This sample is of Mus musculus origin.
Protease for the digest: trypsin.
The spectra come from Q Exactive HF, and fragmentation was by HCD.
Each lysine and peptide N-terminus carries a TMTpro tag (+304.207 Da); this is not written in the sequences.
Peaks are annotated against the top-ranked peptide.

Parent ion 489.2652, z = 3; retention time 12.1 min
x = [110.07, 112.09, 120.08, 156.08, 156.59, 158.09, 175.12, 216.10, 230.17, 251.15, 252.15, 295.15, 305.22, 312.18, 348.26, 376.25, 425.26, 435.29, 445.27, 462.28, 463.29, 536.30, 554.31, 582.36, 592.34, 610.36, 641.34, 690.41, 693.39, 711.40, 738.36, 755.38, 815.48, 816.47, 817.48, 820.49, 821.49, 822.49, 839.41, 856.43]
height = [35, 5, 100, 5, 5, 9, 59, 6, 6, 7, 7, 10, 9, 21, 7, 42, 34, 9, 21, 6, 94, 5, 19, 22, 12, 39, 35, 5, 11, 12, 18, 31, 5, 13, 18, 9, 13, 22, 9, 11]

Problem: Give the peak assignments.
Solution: 175.12 is y1+ +R, 312.18 is y2+ +H, 156.59 is y2++, 425.26 is y3+ +L, 554.31 is y4+ +E, 641.34 is y5+ +S, 755.38 is y6+ +N, 856.43 is y7+ +T, 376.25 is b1+ +A, 463.29 is b2+ +S, 610.36 is b3+ +F, 711.40 is b4+ +T, 158.09 is y1-NH3+, 295.15 is y2-NH3+, 536.30 is y4-H2O+, 738.36 is y6-NH3+, 839.41 is y7-NH3+, 445.27 is b2-H2O+, 592.34 is b3-H2O+, 693.39 is b4-H2O+, 348.26 is a1+, 435.29 is a2+, 582.36 is a3+, 216.10 is int(TN), 251.15 is int(LH), 110.07 is immonium H, 112.09 is immonium R-NH3, 120.08 is immonium F, 305.22 is whole tag

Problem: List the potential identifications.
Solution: ASFTNSELHR
Probability: 99%

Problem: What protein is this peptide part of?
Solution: Tyrosine-protein phosphatase non-receptor type 23 (Ptpn23, Q6PB44), residues 510 to 519.

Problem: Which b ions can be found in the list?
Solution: b1, b2, b3 and b4.

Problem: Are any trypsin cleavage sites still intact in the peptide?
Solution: Missed sites: 0.

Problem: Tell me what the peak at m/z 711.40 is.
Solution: m/z 711.40 is identified as b4+, representing the first 4 residues (ASFT), charge 1+.